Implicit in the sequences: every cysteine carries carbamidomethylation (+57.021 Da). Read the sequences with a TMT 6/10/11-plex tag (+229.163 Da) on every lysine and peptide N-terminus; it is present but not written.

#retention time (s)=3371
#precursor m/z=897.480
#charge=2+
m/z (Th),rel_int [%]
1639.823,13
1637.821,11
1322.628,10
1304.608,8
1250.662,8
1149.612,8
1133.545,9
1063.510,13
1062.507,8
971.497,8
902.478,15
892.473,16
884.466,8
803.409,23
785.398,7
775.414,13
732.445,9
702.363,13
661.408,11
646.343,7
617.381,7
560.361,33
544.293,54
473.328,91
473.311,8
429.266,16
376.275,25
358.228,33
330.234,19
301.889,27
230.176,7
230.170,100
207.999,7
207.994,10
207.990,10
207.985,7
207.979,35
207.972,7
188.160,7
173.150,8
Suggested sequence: QADTGTVCATSPK
Confidence in the match: 99%
Mods: only the fixed ones | Matched intensity: 72% | Source protein: Obscurin (Obscn, A2AAJ9) | Position in protein: 3053-3065 | Species: Mus musculus | Precursor neutral mass: 1792.945 Da
Labelled peaks:
whole tag	230.170
a1	330.234
b1	358.228
y1	376.275
b2	429.266
y2	473.328
b3	544.293
y3	560.361
y4	661.408
b5	702.363
y5	732.445
a6	775.414
b6-H2O	785.398
b6	803.409
b7-H2O	884.466
y6	892.473
b7	902.478
b8	1062.507
b9	1133.545
y9	1149.612
y10	1250.662
b11-NH3	1304.608

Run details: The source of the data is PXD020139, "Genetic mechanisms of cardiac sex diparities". Organism: Mus musculus. Enzyme used for proteolysis: trypsin. Fragmentation: HCD; instrument: Q Exactive HF.